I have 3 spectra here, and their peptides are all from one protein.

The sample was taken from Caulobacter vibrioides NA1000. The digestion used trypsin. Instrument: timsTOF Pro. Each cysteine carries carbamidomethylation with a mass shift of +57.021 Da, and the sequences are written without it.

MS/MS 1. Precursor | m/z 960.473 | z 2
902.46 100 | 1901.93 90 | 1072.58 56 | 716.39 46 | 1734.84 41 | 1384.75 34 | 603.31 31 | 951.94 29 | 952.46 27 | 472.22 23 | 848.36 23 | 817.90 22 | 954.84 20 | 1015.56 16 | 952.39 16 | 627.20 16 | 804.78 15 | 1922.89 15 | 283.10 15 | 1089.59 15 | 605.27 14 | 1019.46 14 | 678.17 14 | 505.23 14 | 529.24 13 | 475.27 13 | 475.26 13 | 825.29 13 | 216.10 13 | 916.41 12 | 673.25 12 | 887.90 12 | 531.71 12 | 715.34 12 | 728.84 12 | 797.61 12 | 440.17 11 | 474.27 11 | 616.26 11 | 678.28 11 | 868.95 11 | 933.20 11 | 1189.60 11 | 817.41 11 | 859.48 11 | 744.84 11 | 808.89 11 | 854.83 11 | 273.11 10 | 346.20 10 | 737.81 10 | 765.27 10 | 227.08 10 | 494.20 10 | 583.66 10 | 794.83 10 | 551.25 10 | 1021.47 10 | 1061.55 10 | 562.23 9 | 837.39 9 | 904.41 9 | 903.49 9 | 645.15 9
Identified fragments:
y4 474.27
y5 +E 603.31
y6 +L 716.39
y7 +W 902.46
y8 +L 1015.56
y9 +G 1072.58
y15(2+) 817.41
y16 +T 1734.84
b5 472.22
b6 +G 529.24
b9 +GFD 848.36
y15-NH3(2+) 808.89
precursor-NH3(2+) 951.94
y15(2+) isotope 817.90
First choice: ANTGQGGFDGLWLEQQAK - 90%

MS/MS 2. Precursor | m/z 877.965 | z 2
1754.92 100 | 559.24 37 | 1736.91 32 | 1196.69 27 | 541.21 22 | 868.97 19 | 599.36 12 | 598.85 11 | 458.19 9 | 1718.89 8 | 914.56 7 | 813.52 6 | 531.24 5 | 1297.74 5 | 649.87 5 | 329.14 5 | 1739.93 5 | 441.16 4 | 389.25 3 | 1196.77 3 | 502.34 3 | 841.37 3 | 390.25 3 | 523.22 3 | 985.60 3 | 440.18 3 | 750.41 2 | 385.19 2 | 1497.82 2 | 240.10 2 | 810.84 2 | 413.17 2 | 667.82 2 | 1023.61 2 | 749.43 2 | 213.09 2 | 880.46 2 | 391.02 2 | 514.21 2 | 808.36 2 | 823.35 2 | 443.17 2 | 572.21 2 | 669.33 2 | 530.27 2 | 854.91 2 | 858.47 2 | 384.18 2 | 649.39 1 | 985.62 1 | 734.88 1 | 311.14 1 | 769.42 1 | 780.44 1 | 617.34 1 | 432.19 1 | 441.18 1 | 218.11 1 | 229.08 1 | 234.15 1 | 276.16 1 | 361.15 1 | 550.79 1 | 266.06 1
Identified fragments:
y2 +TR 276.16
y3 +L 389.25
y4 +I 502.34
y7 +PTL 813.52
y8 +T 914.56
y9 +A 985.60
y12 +PGG 1196.69
y12(2+) 598.85
y13 +T 1297.74
y15 +AE 1497.82
y15(2+) 749.43
b3 +QEA 329.14
b4 +E 458.19
b5 +T 559.24
b9 841.37
b2-H2O 240.10
b3-H2O 311.14
b4-H2O 440.18
b4-NH3 441.16
b9-H2O 823.35
a5 531.24
precursor-H2O(2+) 868.97
precursor 1754.92
First choice: QEAETPGGATPTLILTR - 99%

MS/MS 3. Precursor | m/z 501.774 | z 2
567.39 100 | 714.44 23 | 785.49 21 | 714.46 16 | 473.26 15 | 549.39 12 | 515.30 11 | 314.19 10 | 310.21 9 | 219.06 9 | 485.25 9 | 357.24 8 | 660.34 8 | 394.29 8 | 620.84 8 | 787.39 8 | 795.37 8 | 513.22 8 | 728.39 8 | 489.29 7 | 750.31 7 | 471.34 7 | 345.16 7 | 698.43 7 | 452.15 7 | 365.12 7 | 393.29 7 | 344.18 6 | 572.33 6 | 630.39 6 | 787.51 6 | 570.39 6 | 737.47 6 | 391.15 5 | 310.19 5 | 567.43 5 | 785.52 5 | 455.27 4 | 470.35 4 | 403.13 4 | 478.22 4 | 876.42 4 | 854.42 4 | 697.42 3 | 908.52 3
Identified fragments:
y5 567.39
y6 +F 714.46
y7 +A 785.49
y8(2+) +C 473.26
y6-NH3 697.42
First choice: GCAFPPLLK - 98%

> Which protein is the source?
Esterase lipase Family protein (CCNA_00223, A0A0H3C5F0).

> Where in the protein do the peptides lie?
GCAFPPLLK (156-164), QEAETPGGATPTLILTR (184-200), ANTGQGGFDGLWLEQQAK (201-218).

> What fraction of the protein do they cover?
44 of 260 residues covered (17%).